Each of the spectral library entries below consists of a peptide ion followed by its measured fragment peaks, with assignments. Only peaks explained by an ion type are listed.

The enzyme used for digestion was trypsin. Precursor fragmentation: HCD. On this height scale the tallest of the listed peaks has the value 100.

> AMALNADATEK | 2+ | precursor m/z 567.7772
104.053 : 12 = M immonium / 129.102 : 48 = y1-H2O / 130.086 : 20 = y1-NH3 / 147.113 : 50 = y1 / 175.090 : 100 = a2 /
203.085 : 88 = b2 / 258.145 : 8 = y2-H2O / 274.123 : 75 = b3 / 276.155 : 8 = y2 / 299.172 : 6 = internal-ALN /
377.204 : 22 = y3 / 387.207 : 18 = b4 / 448.244 : 27 = y4 / 523.254 : 7 = y10-H2O^2 / 532.259 : 18 = y10^2 /
563.267 : 21 = y5 / 634.305 : 27 = y6 / 731.321 : 11 = y7-NH3 / 748.348 : 69 = y7 / 861.433 : 38 = y8 /
932.470 : 60 = y9
Conf.: 0.99

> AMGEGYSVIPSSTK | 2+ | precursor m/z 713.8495
104.053 : 4 = M immonium / 129.102 : 5 = y1-H2O / 136.076 : 12 = Y immonium / 147.113 : 3 = y1 / 159.077 : 3 = internal-GE-CO /
167.082 : 2 = internal-PS-H2O / 175.090 : 31 = a2 / 185.093 : 4 = internal-PS / 187.072 : 10 = internal-GE / 189.070 : 3 = internal-MG /
203.085 : 14 = b2 / 244.093 : 8 = internal-GEG / 248.161 : 4 = y2 / 260.107 : 13 = b3 / 318.111 : 2 = internal-MGE /
335.194 : 4 = y3 / 361.154 : 4 = a4 / 373.172 : 3 = internal-PSST / 389.150 : 3 = b4 / 407.193 : 3 = internal-GYSV /
422.224 : 3 = y4 / 501.268 : 8 = y5-H2O / 519.278 : 100 = y5 / 632.362 : 18 = y6 / 731.434 : 8 = y7 /
818.463 : 28 = y8 / 981.526 : 9 = y9 / 1038.548 : 17 = y10 / 1206.613 : 2 = y12-H2O / 1224.615 : 12 = y12
Conf.: 0.99

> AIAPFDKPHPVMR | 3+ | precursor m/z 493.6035
110.071 : 3 = H immonium / 120.081 : 9 = F immonium / 141.103 : 15 = internal-AP-CO / 157.134 : 100 = a2 / 169.097 : 11 = internal-AP /
175.119 : 6 = y1 / 185.129 : 53 = b2 / 217.134 : 17 = internal-PF-CO / 235.119 : 6 = internal-PH / 244.130 : 12 = internal-DK /
245.129 : 11 = internal-PF / 251.645 : 15 = y4^2 / 256.167 : 7 = b3 / 306.159 : 3 = y2 / 320.173 : 5 = y5^2 /
360.156 : 17 = internal-PFD / 368.701 : 16 = y6^2 / 408.551 : 56 = y10^3 / 431.192 : 8 = internal-APFD / 432.749 : 17 = y7^2 /
478.240 : 5 = internal-DKPH / 485.255 : 7 = y4-NH3 / 488.250 : 5 = internal-PFDK / 490.262 : 13 = y8^2 / 502.281 : 39 = y4 /
563.796 : 39 = y9^2 / 612.322 : 48 = y10^2 / 638.830 : 4 = y11-H2O^2 / 639.339 : 14 = y5 / 647.839 : 20 = y11^2 /
722.364 : 5 = internal-PFDKPH / 736.393 : 100 = y6 / 864.487 : 12 = y7 / 979.515 : 16 = y8 / 1126.585 : 10 = y9
Conf.: 0.99